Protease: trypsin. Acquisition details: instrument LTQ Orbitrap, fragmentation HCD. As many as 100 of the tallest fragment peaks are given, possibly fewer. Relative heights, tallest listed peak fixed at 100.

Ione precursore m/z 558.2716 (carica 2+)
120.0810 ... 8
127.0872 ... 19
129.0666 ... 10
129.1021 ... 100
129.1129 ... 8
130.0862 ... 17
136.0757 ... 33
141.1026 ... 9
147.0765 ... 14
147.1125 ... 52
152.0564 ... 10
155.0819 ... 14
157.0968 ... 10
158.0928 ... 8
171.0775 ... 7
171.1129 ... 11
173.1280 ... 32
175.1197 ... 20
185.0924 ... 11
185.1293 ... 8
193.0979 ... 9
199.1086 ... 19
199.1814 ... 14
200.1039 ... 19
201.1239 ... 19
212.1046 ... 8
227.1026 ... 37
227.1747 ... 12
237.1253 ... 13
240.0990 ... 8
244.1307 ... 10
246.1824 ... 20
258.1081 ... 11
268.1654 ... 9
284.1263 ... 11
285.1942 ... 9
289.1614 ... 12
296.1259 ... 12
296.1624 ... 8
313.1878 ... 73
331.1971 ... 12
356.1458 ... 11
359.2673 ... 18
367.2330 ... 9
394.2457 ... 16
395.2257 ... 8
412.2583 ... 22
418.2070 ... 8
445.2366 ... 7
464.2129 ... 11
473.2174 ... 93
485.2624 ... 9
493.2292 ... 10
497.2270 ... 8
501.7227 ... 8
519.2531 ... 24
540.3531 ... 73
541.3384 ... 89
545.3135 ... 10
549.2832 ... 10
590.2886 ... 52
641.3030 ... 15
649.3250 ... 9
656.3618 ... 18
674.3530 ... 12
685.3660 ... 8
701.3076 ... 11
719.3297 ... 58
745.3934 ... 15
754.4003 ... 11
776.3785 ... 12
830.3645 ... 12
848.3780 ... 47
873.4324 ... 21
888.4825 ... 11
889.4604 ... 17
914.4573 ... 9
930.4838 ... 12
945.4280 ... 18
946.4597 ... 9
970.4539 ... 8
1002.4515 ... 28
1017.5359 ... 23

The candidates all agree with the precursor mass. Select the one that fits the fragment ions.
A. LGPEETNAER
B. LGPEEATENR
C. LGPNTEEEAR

B = LGPEEATENR. In terms of matched b and y ions, the counts are 10 for A, 13 for B and 8 for C.

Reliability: 99%
Peak labels: {"175.1197": "y1", "289.1614": "y2", "418.2070": "y3", "519.2531": "y4", "590.2886": "y5", "719.3297": "y6", "848.3780": "y7", "945.4280": "y8", "473.2174": "y8 2+", "1002.4515": "y9", "501.7227": "y9 2+", "171.1129": "b2", "268.1654": "b3", "158.0928": "y1-NH3", "830.3645": "y7-H2O", "464.2129": "y8-H2O 2+", "284.1263": "GPE internal", "356.1458": "PEE internal", "129.1129": "Imm-R"}